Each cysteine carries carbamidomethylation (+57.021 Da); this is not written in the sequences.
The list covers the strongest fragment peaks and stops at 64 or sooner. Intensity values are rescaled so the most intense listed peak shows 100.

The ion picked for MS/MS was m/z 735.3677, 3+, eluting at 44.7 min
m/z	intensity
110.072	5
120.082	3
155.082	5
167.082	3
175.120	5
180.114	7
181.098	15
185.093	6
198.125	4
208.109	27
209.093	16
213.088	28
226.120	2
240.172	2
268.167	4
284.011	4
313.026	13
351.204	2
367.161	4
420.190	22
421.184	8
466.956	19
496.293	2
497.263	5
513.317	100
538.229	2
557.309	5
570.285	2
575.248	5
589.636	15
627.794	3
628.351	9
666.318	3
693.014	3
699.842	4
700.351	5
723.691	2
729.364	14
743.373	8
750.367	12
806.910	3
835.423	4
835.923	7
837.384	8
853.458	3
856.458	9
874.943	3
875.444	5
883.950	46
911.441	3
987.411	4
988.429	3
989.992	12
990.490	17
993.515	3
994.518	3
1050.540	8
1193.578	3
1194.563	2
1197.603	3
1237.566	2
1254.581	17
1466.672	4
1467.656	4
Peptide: QPPDPGLTSNFGHLDDPGLAR
Posterior probability: 0.99
PTMs: none | Elemental formula: C96H146N28O32 | Precursor error: +7.0 ppm | Explained intensity: 73% | Protein match: Transcription factor ETV7 (ETV7, Q9Y603) | Organism: Homo sapiens | Measured neutral mass: 2203.081 Da
Peak identities: 110.07 -> immonium H | 120.08 -> immonium F | 155.08 -> PG internal | 175.12 -> y(1) | 185.09 -> PD-CO internal | 198.13 -> a(2) | 208.11 -> b(2)-H2O | 209.09 -> b(2)-NH3 | 213.09 -> PD internal | 226.12 -> b(2) | 268.17 -> PGL internal | 367.16 -> PDPG internal | 420.19 -> b(4)-H2O | 496.29 -> y(5)-NH3 | 497.26 -> y(9)^2 | 513.32 -> y(5) | 575.25 -> b(6)-NH3 | 628.35 -> y(6) | 699.84 -> y(13)^2 | 729.36 -> parent-H2O^3 | 743.37 -> y(7) | 750.37 -> y(14)^2 | 806.91 -> y(15)^2 | 835.42 -> y(16)^2 | 835.92 -> y(16)^2 13C | 837.38 -> b(16)-H2O^2 | 856.46 -> y(8) | 874.94 -> y(17)-H2O^2 | 875.44 -> y(17)-NH3^2 | 883.95 -> y(17)^2 | 989.99 -> y(19)^2 | 990.49 -> y(19)^2 13C | 993.52 -> y(9) | 994.52 -> y(9) 13C | 1050.54 -> y(10) | 1197.60 -> y(11)

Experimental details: The biological source of the sample is Homo sapiens. Dissociation method: HCD.